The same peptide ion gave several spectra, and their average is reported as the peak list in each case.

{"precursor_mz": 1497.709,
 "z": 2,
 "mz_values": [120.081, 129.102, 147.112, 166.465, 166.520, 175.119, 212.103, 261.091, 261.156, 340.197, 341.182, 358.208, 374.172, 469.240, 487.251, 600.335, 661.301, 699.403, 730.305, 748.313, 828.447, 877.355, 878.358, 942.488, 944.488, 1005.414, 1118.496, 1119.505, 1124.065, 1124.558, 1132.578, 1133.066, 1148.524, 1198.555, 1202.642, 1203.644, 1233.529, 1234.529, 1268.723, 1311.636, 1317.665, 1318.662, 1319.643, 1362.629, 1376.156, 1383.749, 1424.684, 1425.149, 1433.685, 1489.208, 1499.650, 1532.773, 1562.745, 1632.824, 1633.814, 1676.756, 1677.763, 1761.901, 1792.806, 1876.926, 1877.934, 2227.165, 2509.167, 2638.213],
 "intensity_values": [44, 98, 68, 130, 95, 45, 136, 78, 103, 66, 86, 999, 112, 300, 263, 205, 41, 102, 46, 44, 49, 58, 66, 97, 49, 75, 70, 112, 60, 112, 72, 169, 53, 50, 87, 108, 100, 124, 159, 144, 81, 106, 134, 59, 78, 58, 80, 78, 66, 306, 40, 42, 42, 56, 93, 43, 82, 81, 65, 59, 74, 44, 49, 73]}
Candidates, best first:
1) FPEGTSEEQIDKTVDDFIN[+0.9840]EVIEPNK [99%]
Mods: deamidation on N19 | Molecular formula: C131H200N30O50 | Theoretical neutral mass: 2993.4030 Da | Bonds covered: 18 of 25 | Protein: Uncharacterized protein YggL (yggL, P38521) | Protein positions: 29-54 | Organism: Escherichia coli | Order not fixed by the main ion series: F1-E3, G4-E7, F17-N19
Annotation: 120.081: F immonium | 129.102: y1-H2O+ | 147.112: y1+ | 212.103: internal PN | 261.156: y2+ | 340.197: y3-H2O+ | 341.182: y3-NH3+ | 358.208: y3+ | 374.172: b3+ | 469.240: y4-H2O+ | 487.251: y4+ | 600.335: y5+ | 699.403: y6+ | 730.305: b7-H2O+ | 748.313: b7+ | 828.447: y7+ | 877.355: b8+ | 1005.414: b9+ | 1118.496: b10+ | 1124.065: y19++ | 1124.558: y19++ M+1 | 1148.524: b20++ | 1203.644: y10+ | 1233.529: b11+ | 1234.529: b11+ M+1 | 1318.662: y11+ | 1424.684: b25++ | 1433.685: y12+ | 1489.208: parent-NH3++ | 1532.773: y13+ | 1633.814: y14+ | 1676.756: b15+ | 1677.763: b15+ M+1 | 1761.901: y15+ | 1876.926: y16+ | 1877.934: y16+ M+1

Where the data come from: The analysed material came from Escherichia coli. Note that fragmentation was by HCD.